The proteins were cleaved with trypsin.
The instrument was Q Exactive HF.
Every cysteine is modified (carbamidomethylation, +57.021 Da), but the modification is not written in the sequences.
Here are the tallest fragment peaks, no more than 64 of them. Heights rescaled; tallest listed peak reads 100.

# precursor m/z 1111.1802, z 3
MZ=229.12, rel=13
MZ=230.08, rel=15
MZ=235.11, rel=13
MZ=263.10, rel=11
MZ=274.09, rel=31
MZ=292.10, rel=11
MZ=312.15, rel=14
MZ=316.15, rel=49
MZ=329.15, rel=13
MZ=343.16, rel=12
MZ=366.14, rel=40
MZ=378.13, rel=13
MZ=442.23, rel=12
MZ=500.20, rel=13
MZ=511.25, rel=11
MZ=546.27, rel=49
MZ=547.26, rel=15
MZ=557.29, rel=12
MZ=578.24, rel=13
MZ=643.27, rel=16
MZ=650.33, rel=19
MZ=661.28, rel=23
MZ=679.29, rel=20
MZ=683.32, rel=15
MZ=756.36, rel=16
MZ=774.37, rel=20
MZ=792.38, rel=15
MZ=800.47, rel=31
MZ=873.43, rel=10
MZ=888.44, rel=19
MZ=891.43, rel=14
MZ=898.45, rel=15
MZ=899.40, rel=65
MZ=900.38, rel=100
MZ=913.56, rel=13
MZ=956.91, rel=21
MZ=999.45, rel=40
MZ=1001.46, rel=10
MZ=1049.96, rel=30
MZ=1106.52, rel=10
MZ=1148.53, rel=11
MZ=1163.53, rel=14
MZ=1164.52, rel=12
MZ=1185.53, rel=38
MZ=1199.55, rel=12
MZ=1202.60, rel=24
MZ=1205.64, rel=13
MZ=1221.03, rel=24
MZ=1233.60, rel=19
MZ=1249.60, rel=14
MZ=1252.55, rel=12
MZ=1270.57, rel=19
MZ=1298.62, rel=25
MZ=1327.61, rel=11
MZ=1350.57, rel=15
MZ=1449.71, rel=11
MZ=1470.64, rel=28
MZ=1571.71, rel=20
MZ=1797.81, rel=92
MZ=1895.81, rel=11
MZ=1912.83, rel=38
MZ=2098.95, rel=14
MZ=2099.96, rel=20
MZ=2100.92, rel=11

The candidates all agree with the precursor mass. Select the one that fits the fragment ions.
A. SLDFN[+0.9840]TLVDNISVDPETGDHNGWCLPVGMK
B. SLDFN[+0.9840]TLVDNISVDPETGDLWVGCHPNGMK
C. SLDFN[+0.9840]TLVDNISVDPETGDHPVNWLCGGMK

Option B.

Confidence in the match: high, 98%
Ions assigned:
- 546.27: y5
- 683.32: y6
- 900.38: y8
- 999.45: y9
- 1185.53: y10
- 1298.62: y11
- 1470.64: y13
- 1571.71: y14
- 1797.81: y16
- 899.40: y16++
- 1912.83: y17
- 956.91: y17++
- 2098.95: y19
- 1049.96: y19++
- 1106.52: y20++
- 1163.53: y21++
- 1221.03: y22++
- 1270.57: y23++
- 316.15: b3
- 578.24: b5
- 679.29: b6
- 792.38: b7
- 1233.60: b11
- 1895.81: y17-NH3
- 661.28: b6-H2O
- 774.37: b7-H2O
- 873.43: b8-H2O
- 229.12: LD internal
- 230.08: DN internal
- 235.11: DF-CO internal
- 263.10: DF internal
- 312.15: VDP internal
- 329.15: VDN internal
- 343.16: DNI internal
- 378.13: DFN[+0.9840] internal
- 442.23: LVDN internal
- 500.20: PETGD internal
- 2099.96: y19 iso1